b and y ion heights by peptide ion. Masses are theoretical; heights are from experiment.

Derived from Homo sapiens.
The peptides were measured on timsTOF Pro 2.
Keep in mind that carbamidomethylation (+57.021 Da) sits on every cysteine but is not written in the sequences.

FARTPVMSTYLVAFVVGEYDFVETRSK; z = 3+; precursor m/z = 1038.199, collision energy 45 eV
m=375.2139 i=75 = b3
m=433.7402 i=100 = y7++
m=491.2936 i=62 = y4
m=634.3288 i=60 = b11++
m=665.8173 i=89 = y11++
m=683.8630 i=50 = b12++
m=715.3515 i=60 = y12++
m=719.3816 i=50 = b13++
m=719.4046 i=16 = y6
m=764.8857 i=61 = y13++
m=838.4199 i=60 = y14++
m=842.4500 i=60 = b15++
m=866.4730 i=29 = y7
m=980.0148 i=80 = y17++
m=981.5000 i=43 = y8
m=1154.5663 i=77 = b10
m=1267.6504 i=40 = b11
m=1330.6273 i=22 = y11

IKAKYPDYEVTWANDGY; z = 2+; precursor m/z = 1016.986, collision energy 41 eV
m=468.1725 i=63 = y4
m=539.2096 i=100 = y5
m=604.3817 i=90 = b5
m=725.2889 i=15 = y6
m=816.4614 i=39 = b7
m=826.3366 i=76 = y7
m=925.4050 i=7 = y8
m=1108.5674 i=41 = b9
m=1207.6357 i=47 = b10
m=1217.5110 i=46 = y10
m=1308.6835 i=57 = b11
m=1494.7627 i=7 = b12

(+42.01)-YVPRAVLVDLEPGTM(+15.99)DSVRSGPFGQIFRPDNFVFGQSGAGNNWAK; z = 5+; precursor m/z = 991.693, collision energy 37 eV
m=402.2024 i=25 = b3
m=452.7172 i=49 = y9++
m=516.7465 i=69 = y10++
m=545.2573 i=46 = y11++
m=618.7914 i=58 = y12++
m=632.3151 i=24 = y5
m=689.3365 i=100 = y6
m=760.3737 i=71 = y7
m=817.3951 i=76 = y8
m=904.4272 i=66 = y9
m=1001.0035 i=62 = b18++
m=1032.4857 i=13 = y10
m=1089.5072 i=53 = y11
m=1236.5756 i=35 = y12
m=1422.2235 i=46 = b26++

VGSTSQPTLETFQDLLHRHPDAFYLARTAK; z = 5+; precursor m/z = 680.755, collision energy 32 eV
m=432.2089 i=94 = b5
m=546.3358 i=60 = y5
m=560.2675 i=26 = b6
m=578.3115 i=100 = y10++
m=657.3203 i=19 = b7
m=659.4199 i=50 = y6
m=695.3673 i=52 = y12++
m=758.3679 i=50 = b8
m=871.4520 i=34 = b9
m=898.4894 i=30 = y15++
m=955.0314 i=34 = y16++
m=1000.4946 i=29 = b10
m=1012.5449 i=49 = y17++
m=1040.5887 i=47 = y9
m=1150.1084 i=38 = y19++
m=1200.6322 i=64 = y20++
m=1248.6107 i=20 = b12

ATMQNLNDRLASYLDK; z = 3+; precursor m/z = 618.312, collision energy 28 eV
m=540.7878 i=53 = y9++
m=597.8093 i=41 = y10++
m=614.8088 i=50 = b11++
m=625.3192 i=26 = y5
m=654.3513 i=76 = y11++
m=711.3728 i=68 = y12++
m=775.4021 i=100 = y13++
m=809.4404 i=26 = y7
m=840.9223 i=34 = y14++
m=853.9120 i=20 = b15++
m=891.4462 i=18 = y15++
m=1044.4891 i=33 = b9

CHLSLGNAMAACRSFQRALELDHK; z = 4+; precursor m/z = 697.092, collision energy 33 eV
m=284.1717 i=56 = y2
m=298.0968 i=63 = b2
m=411.1809 i=85 = b3
m=498.2129 i=100 = b4
m=611.2970 i=37 = b5
m=628.8409 i=63 = y10++
m=641.3253 i=14 = y5
m=825.4465 i=77 = y7
m=830.4229 i=72 = y13++
m=853.3985 i=79 = b8
m=981.5476 i=29 = y8
m=1059.5203 i=53 = y18++

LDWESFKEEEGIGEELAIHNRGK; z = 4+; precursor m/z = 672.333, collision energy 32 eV
m=229.1183 i=45 = b2
m=398.2328 i=65 = y7++
m=415.1976 i=41 = b3
m=454.7749 i=36 = y8++
m=474.2783 i=20 = y4
m=518.2427 i=26 = b8++
m=519.2961 i=26 = y9++
m=544.2402 i=28 = b4
m=582.7640 i=40 = b9++
m=583.8174 i=27 = y10++
m=611.3372 i=29 = y5
m=612.3282 i=100 = y11++
m=631.2722 i=29 = b5
m=647.2853 i=30 = b10++
m=668.8702 i=51 = y12++
m=675.7961 i=20 = b11++
m=697.3810 i=49 = y13++
m=724.4213 i=43 = y6
m=732.3381 i=30 = b12++
m=761.9023 i=41 = y14++
m=778.3406 i=14 = b6
m=795.4584 i=39 = y7
m=825.3701 i=20 = b14++
m=826.4235 i=28 = y15++
m=889.8914 i=14 = b15++
m=890.9448 i=37 = y16++
m=906.4356 i=40 = b7
m=908.5425 i=37 = y8
m=954.9923 i=38 = y17++
m=1028.5265 i=12 = y18++
m=1035.4781 i=15 = b8
m=1037.5851 i=28 = y9
m=1072.0426 i=25 = y19++
m=1136.5638 i=20 = y20++
m=1164.5208 i=11 = b9
m=1166.6277 i=16 = y10
m=1223.6492 i=6 = y11
m=1293.5634 i=3 = b10
m=1350.5848 i=17 = b11

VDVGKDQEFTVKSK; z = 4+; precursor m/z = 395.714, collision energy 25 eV
m=117.5761 i=8 = y2++
m=362.2398 i=70 = y3
m=461.3082 i=92 = y4
m=562.3559 i=38 = y5
m=633.8381 i=100 = y11++
m=709.4243 i=67 = y6
m=742.3730 i=48 = b7
m=838.4669 i=57 = y7
m=1081.5524 i=86 = y9